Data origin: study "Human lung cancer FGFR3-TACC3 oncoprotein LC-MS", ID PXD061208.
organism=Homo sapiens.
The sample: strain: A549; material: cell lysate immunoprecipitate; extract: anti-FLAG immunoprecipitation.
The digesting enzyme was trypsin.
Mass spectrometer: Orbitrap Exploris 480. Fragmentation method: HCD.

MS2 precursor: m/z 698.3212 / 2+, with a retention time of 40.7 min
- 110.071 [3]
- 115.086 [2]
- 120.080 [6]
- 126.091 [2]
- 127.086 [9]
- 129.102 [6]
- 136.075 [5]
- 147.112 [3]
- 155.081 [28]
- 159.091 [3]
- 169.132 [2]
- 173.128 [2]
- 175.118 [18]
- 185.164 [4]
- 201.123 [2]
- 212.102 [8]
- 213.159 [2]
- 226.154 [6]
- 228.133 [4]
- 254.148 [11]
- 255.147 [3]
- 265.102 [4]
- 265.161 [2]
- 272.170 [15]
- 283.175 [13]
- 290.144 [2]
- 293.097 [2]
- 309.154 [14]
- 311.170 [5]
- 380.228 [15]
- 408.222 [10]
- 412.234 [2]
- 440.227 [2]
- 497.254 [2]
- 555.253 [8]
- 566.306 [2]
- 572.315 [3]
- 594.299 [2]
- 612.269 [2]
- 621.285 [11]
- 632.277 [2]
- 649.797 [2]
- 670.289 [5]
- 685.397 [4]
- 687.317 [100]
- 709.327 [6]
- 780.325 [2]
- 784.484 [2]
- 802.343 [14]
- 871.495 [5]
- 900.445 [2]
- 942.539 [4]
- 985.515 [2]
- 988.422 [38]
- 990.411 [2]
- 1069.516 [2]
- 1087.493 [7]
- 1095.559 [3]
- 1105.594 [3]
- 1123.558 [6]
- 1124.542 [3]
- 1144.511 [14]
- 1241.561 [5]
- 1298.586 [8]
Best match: PGPGVWDPNWDR
Match probability: 0.99
PTMs: none; Calculated mass: 1394.6367 Da; Mass error: -6.4 ppm; Intensity explained: 72%; Bonds covered: 9 of 11; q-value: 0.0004; Source protein: Serine/threonine-protein phosphatase PGAM5, mitochondrial (PGAM5, Q96HS1); Species: Homo sapiens; Neutral mass: 1394.628 Da
Peak labels:
mz,ion
127.086,a2
155.081,b2
159.091,immonium W
175.118,y1
212.102,internal-PN
254.148,internal-PGV
290.144,y2
309.154,b4
311.170,internal-GPGV
380.228,a5
408.222,b5
440.227,internal-PGVW
555.253,internal-PGVWD
566.306,a6
594.299,b6
621.285,y10^2
649.797,y11^2
670.289,y5-NH3
687.317,y5
709.327,b7
802.343,y6
988.422,y7
1087.493,y8
1144.511,y9
1241.561,y10
1298.586,y11